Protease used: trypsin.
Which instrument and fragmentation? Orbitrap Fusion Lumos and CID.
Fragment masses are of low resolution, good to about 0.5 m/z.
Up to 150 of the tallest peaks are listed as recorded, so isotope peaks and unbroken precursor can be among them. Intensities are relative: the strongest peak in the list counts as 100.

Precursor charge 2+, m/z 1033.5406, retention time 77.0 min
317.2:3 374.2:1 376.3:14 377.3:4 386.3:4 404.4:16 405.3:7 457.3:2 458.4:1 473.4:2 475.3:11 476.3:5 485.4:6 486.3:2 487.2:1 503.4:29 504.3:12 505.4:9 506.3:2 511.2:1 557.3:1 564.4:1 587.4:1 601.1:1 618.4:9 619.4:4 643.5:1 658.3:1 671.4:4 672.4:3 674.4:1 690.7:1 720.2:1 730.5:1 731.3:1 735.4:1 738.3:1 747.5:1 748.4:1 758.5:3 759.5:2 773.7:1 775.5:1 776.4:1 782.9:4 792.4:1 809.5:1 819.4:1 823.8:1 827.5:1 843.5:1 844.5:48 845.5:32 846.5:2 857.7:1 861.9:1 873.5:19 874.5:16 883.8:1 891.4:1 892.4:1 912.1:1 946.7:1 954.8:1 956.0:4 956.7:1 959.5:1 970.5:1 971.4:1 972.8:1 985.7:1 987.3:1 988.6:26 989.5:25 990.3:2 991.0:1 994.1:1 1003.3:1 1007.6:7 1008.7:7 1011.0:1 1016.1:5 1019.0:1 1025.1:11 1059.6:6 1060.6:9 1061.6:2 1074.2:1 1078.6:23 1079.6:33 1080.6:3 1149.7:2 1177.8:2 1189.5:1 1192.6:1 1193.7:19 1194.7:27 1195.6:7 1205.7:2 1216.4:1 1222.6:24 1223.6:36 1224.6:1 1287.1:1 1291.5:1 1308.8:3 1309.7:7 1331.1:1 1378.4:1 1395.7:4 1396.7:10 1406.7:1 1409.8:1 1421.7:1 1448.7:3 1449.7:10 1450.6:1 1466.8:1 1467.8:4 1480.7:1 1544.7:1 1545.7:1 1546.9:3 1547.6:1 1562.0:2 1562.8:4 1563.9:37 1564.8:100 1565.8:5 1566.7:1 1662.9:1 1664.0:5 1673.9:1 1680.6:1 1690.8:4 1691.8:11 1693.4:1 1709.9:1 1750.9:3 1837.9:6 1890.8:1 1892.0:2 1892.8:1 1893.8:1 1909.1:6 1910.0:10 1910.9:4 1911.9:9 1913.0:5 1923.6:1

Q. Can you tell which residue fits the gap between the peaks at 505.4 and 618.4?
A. Subtraction gives 113.0, which matches the residue mass of leucine or isoleucine (L/I) (113.1).

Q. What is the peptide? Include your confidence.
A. [TMT6plex]-SSVPASDDAYPEIEK[TMT6plex]
Match probability: 99%
Alternatives: none found

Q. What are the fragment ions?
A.
505.4 y2 +EK[TMT6plex]
618.4 y3 +I
844.5 y5 +PE
1007.6 y6 +Y
1078.6 y7 +A
1193.7 y8 +D
1308.8 y9 +D
1395.7 y10 +S
1563.9 y12 +PA
317.2 b1 +[TMT6plex]-S
404.4 b2 +S
503.4 b3 +V
671.4 b5 +PA
758.5 b6 +S
873.5 b7 +D
988.6 b8 +D
1059.6 b9 +A
1222.6 b10 +Y
1448.7 b12 +PE
1690.8 b14 +IE
1060.6 y7-H2O
1449.7 y11-NH3
1546.9 y12-NH3
386.3 b2-H2O
485.4 b3-H2O
475.3 a3
1194.7 a10
376.3 y1 or a2
486.3 b3-H2O 13C
504.3 b3 13C
506.3 y2 13C
619.4 y3 13C
759.5 b6 13C
845.5 y5 13C
1450.6 y11-NH3 13C

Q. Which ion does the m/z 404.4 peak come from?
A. The m/z 404.4 peak is b2, meaning the first 2 residues (SS), charge 1+.